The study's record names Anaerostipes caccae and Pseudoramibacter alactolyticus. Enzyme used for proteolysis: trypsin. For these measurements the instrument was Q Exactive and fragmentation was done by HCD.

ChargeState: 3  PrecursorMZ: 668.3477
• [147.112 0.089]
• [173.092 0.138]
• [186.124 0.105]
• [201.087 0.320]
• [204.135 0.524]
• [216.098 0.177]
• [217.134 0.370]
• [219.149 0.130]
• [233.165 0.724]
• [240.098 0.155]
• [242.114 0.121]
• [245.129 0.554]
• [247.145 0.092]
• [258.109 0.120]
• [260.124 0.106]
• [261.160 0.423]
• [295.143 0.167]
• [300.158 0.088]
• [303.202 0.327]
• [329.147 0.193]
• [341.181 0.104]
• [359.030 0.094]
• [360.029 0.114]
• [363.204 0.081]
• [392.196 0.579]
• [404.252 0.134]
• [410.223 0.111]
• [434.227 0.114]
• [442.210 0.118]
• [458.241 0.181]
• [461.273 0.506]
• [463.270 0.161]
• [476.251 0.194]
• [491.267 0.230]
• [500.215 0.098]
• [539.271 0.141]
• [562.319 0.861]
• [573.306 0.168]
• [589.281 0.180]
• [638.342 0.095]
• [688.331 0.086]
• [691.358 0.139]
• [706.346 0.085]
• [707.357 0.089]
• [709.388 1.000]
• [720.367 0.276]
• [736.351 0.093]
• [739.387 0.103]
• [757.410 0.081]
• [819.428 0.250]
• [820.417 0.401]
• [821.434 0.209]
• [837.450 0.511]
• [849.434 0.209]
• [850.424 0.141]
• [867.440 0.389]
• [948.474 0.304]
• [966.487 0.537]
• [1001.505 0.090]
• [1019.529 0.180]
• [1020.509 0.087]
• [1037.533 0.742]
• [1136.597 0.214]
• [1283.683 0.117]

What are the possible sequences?
1) FLSQPFFVAEQFTGTVGK, confident, 99%

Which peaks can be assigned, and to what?
y(1) 147.112 | internal AE-CO 173.092 | y(2)-H2O 186.124 | internal AE 201.087 | y(2) 204.135 | internal SQ 216.098 | internal PF-CO 217.134 | internal FV-CO 219.149 | a(2) 233.165 | internal EQ-H2O 240.098 | internal TGT-H2O 242.114 | internal PF 245.129 | internal FV 247.145 | internal EQ 258.109 | internal TGT 260.124 | b(2) 261.160 | internal FF 295.143 | internal VAE 300.158 | y(3) 303.202 | internal AEQ 329.147 | internal PFF 392.196 | y(4) 404.252 | y(8)-H2O++ 410.223 | b(4)-H2O 458.241 | y(5) 461.273 | b(4) 476.251 | internal PFFV 491.267 | y(6) 562.319 | b(5) 573.306 | y(13)-NH3++ 707.357 | y(7) 709.388 | b(6) 720.367 | y(8)-H2O 819.428 | y(8)-NH3 820.417 | y(8) 837.450 | b(7)-H2O 849.434 | b(7)-NH3 850.424 | b(7) 867.440 | y(9)-H2O 948.474 | y(9) 966.487 | b(9)-H2O 1019.529 | b(9)-NH3 1020.509 | b(9) 1037.533 | y(11) 1136.597

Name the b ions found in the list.
b2, b4, b5, b6, b7 and b9.

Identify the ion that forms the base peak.
The peak at m/z 709.388 is assigned to y(7), which represents the last 7 residues (FTGTVGK), charge 1+.

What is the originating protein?
ATP synthase subunit beta (atpD, B0MFM5, Anaerostipes caccae), residues 405 to 422.